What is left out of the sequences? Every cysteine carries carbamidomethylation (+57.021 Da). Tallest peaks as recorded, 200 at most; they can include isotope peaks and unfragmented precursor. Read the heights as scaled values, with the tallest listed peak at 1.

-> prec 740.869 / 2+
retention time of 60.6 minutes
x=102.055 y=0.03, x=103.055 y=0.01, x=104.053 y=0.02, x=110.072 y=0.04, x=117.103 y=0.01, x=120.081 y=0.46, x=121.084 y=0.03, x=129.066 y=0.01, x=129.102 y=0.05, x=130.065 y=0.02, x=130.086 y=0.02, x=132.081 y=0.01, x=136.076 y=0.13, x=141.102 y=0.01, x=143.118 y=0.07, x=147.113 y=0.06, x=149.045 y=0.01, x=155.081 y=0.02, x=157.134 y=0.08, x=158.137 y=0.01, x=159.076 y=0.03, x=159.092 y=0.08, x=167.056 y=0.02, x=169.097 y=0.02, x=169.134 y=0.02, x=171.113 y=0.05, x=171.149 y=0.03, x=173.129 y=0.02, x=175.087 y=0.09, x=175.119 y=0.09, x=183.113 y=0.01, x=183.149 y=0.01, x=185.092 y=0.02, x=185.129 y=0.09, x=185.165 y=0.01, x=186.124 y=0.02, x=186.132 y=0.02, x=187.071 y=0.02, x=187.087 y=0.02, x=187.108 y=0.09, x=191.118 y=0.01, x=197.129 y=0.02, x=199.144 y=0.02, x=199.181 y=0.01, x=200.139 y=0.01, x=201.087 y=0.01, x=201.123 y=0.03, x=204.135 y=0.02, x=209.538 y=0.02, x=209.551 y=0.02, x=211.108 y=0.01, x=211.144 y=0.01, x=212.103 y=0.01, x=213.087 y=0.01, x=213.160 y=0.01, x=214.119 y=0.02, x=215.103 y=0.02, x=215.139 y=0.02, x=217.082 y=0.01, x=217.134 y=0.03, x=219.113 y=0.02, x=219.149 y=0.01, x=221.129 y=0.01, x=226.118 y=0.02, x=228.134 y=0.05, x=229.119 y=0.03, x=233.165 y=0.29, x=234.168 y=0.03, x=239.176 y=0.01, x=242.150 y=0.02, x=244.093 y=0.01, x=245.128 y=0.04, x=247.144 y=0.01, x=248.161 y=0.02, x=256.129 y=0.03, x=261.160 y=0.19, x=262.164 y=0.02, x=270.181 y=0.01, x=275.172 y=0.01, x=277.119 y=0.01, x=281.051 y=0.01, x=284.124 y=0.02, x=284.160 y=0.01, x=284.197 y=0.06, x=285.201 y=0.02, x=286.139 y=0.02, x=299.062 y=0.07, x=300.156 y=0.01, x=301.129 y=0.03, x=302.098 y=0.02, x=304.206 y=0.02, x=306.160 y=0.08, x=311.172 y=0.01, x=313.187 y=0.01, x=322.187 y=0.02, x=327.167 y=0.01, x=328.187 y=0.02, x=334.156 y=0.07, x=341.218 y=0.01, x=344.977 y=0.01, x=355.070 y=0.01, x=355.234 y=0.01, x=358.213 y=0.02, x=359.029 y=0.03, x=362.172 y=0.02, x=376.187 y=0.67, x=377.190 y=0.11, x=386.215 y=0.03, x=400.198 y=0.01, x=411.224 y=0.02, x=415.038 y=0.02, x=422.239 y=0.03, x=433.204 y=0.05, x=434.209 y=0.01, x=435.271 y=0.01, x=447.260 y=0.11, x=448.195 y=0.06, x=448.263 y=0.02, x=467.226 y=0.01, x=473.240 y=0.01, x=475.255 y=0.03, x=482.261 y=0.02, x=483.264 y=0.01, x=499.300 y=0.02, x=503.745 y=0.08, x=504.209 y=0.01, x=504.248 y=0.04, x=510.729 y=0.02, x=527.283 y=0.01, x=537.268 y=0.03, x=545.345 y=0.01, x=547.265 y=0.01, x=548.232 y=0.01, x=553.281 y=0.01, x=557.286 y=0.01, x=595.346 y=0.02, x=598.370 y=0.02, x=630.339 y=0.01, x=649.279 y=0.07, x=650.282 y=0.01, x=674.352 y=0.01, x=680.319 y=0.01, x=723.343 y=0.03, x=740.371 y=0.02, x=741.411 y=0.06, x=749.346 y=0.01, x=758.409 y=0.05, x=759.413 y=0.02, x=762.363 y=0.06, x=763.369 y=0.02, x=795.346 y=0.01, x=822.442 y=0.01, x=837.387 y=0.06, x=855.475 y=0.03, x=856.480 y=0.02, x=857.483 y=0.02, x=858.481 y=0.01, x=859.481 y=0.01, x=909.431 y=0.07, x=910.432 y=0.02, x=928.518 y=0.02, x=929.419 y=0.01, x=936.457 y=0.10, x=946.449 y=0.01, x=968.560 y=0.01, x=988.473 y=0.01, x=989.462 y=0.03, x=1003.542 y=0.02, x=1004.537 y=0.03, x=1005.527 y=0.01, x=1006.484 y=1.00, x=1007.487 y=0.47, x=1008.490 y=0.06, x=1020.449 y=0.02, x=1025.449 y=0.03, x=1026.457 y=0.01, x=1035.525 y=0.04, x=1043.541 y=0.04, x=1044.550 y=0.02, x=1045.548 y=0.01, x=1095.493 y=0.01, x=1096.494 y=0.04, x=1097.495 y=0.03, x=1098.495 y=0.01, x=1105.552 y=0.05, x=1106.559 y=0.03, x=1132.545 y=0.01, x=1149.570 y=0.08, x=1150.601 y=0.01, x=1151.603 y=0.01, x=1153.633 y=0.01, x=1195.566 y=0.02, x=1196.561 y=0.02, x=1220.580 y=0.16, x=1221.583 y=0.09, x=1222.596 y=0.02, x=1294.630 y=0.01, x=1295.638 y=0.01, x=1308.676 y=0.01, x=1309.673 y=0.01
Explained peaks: 175.119 y_1 +R; 433.204 y_3 +EE; 548.232 y_4 +D; 649.279 y_5 +T; 762.363 y_6 +L; 909.431 y_7 +F; 1006.484 y_8 +P; 503.745 y_8(2+); 1105.552 y_9 +V; 553.281 y_9(2+); 1220.580 y_10 +D; 261.160 b_2 +FL; 376.187 b_3 +D; 475.255 b_4 +V; 988.473 y_8-H2O; 989.462 y_8-NH3; 233.165 a_2; 447.260 a_4; 169.134 internal-VP-CO; 187.108 internal-DV-CO; 197.129 internal-VP; 201.123 internal-LD-CO; 215.103 internal-DV; 215.139 internal-LT; 217.082 internal-TD; 217.134 internal-PF-CO; 229.119 internal-LD; 245.128 internal-PF; 328.187 internal-LDV; 358.213 internal-PFL; 102.055 immonium E; 120.081 immonium F; 121.084 immonium F 13C; 234.168 a_2 13C; 262.164 b_2 13C; 377.190 b_3 13C; 434.209 y_3 13C; 448.263 a_4 13C; 504.248 y_8(2+) 13C; 650.282 y_5 13C; 763.369 y_6 13C; 910.432 y_7 13C; 1007.487 y_8 13C; 1008.490 y_8 13C2; 1106.559 y_9 13C; 1221.583 y_10 13C; 1222.596 y_10 13C2
Shortlist:
- FLDVPFLTDEER (confidence 0.50)
- FLDVPFITDEER (confidence 0.50)
Leucine and isoleucine cannot be told apart here.
Precursor neutral mass: 1479.723 Da

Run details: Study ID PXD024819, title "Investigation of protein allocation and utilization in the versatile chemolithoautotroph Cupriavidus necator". The sample originates from Cupriavidus necator H16. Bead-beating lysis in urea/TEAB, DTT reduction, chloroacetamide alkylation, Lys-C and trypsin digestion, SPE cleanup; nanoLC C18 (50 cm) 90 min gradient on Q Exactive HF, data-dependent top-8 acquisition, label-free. Conditions of this sample: strain: H16 (DSM 428); genome: GCA_000009285.2; material: whole cells; setting: chemostat steady state; medium: minimal medium, ammonium limitation (fructose carbon source); dilution rate: 0.20 per hour. Proteolysis was carried out with trypsin. Mass spectrometer Q Exactive HF, fragmentation HCD.